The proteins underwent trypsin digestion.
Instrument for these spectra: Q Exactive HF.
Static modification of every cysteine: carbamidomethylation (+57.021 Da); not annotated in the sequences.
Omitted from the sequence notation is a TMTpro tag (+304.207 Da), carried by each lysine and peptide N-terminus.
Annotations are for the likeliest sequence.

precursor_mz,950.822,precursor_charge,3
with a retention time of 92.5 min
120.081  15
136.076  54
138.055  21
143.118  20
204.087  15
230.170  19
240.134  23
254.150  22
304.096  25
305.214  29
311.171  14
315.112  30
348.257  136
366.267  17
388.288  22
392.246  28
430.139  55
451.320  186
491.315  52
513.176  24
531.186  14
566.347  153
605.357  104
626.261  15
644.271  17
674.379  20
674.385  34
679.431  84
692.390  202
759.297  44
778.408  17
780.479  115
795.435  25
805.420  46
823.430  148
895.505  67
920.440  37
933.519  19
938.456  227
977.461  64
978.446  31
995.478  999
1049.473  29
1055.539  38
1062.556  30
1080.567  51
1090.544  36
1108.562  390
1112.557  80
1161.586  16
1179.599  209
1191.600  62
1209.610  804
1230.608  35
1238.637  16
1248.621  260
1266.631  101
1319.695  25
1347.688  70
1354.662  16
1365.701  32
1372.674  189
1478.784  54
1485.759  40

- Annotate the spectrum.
  451.320 y1 +K | 566.347 y2 +D | 679.431 y3 +L | 780.479 y4 +T | 895.505 y5 +D | 1055.539 y6 +C | 1112.557 y7 +G | 1209.610 y8 +P | 1372.674 y9 +Y | 1485.759 y10 +L | 392.246 b1 +S | 491.315 b2 +V | 605.357 b3 +N | 692.390 b4 +S | 823.430 b5 +M | 938.456 b6 +D | 995.478 b7 +G | 1108.562 b8 +L | 1179.599 b9 +A | 1266.631 b10 +S | 1365.701 b11 +V | 1478.784 b12 +L | 1191.600 y8-H2O | 1354.662 y9-H2O | 674.379 b4-H2O | 805.420 b5-H2O | 920.440 b6-H2O | 977.461 b7-H2O | 978.446 b7-NH3 | 1090.544 b8-H2O | 1161.586 b9-H2O | 1248.621 b10-H2O | 1347.688 b11-H2O | 795.435 a5 | 1080.567 a8 | 1238.637 a10 | 304.096 MDG internal | 315.112 PGC internal | 430.139 PGCD internal | 531.186 PGCDT internal | 644.271 PGCDTL internal | 136.076 immonium Y | 305.214 intact tag

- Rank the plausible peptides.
    SVNSMDGLASVLYPGCDTLDK: very high